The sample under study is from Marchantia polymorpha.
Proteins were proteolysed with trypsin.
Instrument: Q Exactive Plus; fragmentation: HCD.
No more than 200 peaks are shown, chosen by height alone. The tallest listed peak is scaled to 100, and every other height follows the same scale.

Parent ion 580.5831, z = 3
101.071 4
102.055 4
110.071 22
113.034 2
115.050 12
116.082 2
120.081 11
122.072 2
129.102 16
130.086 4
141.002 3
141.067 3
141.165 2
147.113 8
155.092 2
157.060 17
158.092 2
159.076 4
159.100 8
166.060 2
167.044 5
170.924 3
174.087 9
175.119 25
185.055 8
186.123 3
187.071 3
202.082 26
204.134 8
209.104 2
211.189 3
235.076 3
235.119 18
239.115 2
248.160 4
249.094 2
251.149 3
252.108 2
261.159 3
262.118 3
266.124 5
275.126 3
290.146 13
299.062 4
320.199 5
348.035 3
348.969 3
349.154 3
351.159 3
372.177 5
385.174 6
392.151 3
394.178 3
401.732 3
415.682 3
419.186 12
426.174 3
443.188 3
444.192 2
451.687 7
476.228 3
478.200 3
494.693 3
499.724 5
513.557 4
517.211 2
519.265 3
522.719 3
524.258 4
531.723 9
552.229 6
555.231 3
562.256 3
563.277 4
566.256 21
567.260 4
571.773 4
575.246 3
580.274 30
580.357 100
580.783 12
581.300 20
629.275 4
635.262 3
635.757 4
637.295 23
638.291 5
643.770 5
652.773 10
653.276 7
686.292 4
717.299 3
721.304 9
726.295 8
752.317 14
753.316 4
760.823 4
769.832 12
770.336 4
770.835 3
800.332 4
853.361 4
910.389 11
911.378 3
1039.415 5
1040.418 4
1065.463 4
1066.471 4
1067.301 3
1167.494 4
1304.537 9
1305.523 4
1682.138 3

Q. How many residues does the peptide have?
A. The peptide is 15 residues long.

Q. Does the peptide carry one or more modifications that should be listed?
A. Nope.

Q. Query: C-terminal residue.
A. Arginine, symbol R.

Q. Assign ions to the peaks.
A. y1 at 175.119 | y2 at 290.146 | y3 at 419.186 | y4 at 566.256 | y5 at 637.295 | y6 at 752.317 | y7 at 853.361 | y8 at 910.389 | y9 at 1039.415 | y10 at 1167.494 | y11 at 1304.537 | y11^2 at 652.773 | y12^2 at 721.304 | y13^2 at 769.832 | y13^3 at 513.557 | b2 at 202.082 | b6^2 at 351.159 | b7^2 at 415.682 | b10^2 at 552.229 | y1-NH3 at 158.092 | y10-H2O^2 at 575.246 | y11-H2O^2 at 643.770 | y13-H2O^2 at 760.823 | b2-NH3 at 185.055 | b5-H2O at 555.231 | b13-NH3^2 at 717.299 | a2 at 174.087 | int GT-H2O at 141.067 | int GT at 159.076 | int EG at 187.071 | int PH at 235.119 | int HQ at 266.124 | int HH at 275.126 | int PHH at 372.177 | int PHHQE at 629.275 | Imm-Q at 101.071 | Imm-E at 102.055 | Imm-H at 110.071 | Imm-F at 120.081 | y4 isotope at 567.260 | y11^2 isotope at 653.276 | y6 isotope at 753.316 | y13^2 isotope at 770.336 | y13^2 2nd isotope at 770.835 | y9 isotope at 1040.418

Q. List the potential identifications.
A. SNPHHQEGTDAFEDR, secure